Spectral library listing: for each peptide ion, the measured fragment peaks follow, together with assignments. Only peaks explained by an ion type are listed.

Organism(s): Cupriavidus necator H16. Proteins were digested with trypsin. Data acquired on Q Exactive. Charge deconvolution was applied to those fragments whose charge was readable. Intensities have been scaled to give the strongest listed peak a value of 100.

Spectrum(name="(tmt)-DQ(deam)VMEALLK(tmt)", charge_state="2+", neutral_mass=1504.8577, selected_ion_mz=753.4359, mz_array=np.array([1505.8643,230.1714,376.2775,489.3615,474.2414,904.4301,833.3929,1017.5135,345.1988,573.3096,704.3500,673.4827,602.4460,933.5673,446.2460,1130.5999,802.5251]), intensity_array=np.array([100,66,51,20,19,18,15,15,13,12,11,9,8,7,7,6,5]), ion=["precursor","tag ion","y(1)","y(2)","b(2)","b(6)","b(5)","b(7)","b(1)","b(3)","b(4)","y(4)","y(3)","y(6)","a(2)","b(8)","y(5)"])
Chance of being right: 99%